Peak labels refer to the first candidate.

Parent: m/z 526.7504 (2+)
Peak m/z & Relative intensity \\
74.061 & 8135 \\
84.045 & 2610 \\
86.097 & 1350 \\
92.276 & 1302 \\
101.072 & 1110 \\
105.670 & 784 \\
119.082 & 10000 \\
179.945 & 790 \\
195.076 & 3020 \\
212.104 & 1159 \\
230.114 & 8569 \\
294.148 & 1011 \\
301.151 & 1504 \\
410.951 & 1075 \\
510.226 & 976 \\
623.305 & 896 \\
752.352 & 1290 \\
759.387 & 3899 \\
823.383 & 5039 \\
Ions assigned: 294.148 y2 | 510.226 y4 | 623.305 y5 | 752.352 y6 | 823.383 y7 | 230.114 b2 | 301.151 b3 | 759.387 y7-64 | 212.104 b2-18 | 74.061 a1 | 84.045 imm(E-18) | 86.097 imm(L/I) | 101.072 imm(Q)
Plausible peptides: {"TQAEIDTM[+15.9949]K": 0.99}
Chemical formula: C42H73N11O18S; Precursor mass error: +0.6 ppm; Backbone bonds with an ion: 5 of 8; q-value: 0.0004; Observed mass: 1051.486 Da

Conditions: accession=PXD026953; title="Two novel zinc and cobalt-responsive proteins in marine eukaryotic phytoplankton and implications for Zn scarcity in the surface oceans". Conditions of this sample: organism: Thalassiosira pseudonana; strain: CCMP1335; material: whole cells; treatment: zinc added (no cobalt); time: log phase; medium: EDTA-buffered trace metal seawater medium. The peptides come from proteins digested with trypsin. Mass spectrometer used: Q Exactive.